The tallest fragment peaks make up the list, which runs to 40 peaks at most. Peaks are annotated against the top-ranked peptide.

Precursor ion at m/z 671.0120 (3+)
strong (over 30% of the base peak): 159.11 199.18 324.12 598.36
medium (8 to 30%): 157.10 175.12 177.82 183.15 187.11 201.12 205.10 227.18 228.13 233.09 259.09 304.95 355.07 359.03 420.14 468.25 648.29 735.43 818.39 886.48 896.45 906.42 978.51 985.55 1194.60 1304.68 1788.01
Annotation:
175.12: y1
598.36: y5
735.43: y6
978.51: y8
1304.68: y11
187.11: b2
159.11: a2
Best candidate: SVEEYVNLVDQHPNVLR [90%]
Modified residues: none
Formula: C88H139N25O29
Calculated monoisotopic mass: 2010.0171 Da
Error: -1.4 ppm
Share of listed intensity explained: 38%
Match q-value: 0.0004
Precursor neutral mass: 2010.014 Da

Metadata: Derived from Mycobacterium tuberculosis. Proteogenomic and multi-omics characterisation of Mycobacterium tuberculosis strain RUS_B0, a representative of the Beijing B0/W148 cluster, compared with reference strain H37Rv. Label-free proteomics of cultured cells was combined with genome and RNA-seq data to find expression differences, correct gene start sites and identify new genes; the H37Rv proteome came from a separate dataset. The enzyme used for digestion was trypsin. Note that the instrument was Q Exactive.